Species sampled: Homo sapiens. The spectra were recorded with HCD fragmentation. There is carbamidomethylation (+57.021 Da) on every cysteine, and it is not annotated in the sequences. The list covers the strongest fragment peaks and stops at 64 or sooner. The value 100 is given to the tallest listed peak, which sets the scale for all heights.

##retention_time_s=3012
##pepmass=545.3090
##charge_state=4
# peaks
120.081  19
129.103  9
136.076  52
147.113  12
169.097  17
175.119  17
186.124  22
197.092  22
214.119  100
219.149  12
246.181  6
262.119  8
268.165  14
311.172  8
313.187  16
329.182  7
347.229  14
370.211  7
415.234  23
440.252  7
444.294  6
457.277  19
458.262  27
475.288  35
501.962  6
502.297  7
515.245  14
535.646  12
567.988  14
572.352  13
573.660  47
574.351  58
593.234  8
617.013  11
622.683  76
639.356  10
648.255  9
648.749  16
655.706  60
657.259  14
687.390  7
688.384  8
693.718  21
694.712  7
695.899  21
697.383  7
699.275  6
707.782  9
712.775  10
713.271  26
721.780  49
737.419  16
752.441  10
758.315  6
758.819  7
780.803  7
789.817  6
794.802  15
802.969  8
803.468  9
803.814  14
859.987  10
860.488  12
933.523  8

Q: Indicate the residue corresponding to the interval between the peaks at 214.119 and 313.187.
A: The spacing of 99.068 matches valine (V), whose residue mass is 99.068.

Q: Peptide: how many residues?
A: Length: 18 residues.

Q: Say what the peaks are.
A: 175.12 is y1 | 639.36 is y10++ | 695.90 is y11++ | 752.44 is y12++ | 501.96 is y12+++ | 802.97 is y13++ | 535.65 is y13+++ | 859.99 is y14++ | 573.66 is y14+++ | 933.52 is y15++ | 622.68 is y15+++ | 655.71 is y16+++ | 693.72 is y17+++ | 214.12 is b2 | 313.19 is b3 | 687.39 is y11-NH3++ | 197.09 is b2-NH3 | 186.12 is a2 | 262.12 is internal FN | 311.17 is internal NTI-H2O | 329.18 is internal NTI | 120.08 is imm(F) | 136.08 is imm(Y) | 502.30 is y12+++ M+1 | 803.47 is y13++ M+1 | 860.49 is y14++ M+1

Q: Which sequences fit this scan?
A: VNVFNTILTTRSYPQLRR [high, 99%]

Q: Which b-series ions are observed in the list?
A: b2 and b3.